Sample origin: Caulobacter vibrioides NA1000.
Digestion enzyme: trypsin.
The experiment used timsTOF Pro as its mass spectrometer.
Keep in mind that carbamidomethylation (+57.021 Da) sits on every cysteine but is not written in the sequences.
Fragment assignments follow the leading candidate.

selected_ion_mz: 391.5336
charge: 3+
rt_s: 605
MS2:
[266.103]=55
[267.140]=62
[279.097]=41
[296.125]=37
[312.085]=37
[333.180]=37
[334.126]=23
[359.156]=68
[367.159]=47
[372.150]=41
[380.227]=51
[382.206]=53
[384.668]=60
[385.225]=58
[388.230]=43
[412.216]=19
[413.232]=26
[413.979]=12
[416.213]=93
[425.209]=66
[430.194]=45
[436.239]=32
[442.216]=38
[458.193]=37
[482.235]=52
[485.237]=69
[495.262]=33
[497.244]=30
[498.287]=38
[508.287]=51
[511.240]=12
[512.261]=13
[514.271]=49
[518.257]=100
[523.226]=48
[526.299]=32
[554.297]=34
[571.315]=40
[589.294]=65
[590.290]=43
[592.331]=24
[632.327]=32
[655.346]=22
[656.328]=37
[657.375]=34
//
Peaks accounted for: y3 +DAK = 333.180; y5 +AN = 518.257; y6 +A = 589.294; b4 = 416.213; b7 +PAA = 655.346; y4-NH3 = 430.194; b5-H2O = 495.262; internal AAND = 372.150; internal KGEP = 412.216
Sequence: TKGEPAAANDAK (confidence 0.90)
Calculated mass: 1171.5833 Da | Share of listed intensity explained: 24% | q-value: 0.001 | From protein: Sec translocon accessory complex subunit YajC (CCNA_02071, A0A0H3CB17) | Position in protein: 91-102 | Species: Caulobacter vibrioides | Stretches of unproven order: T1-E4, P5-A6, A8-N9, D10-K12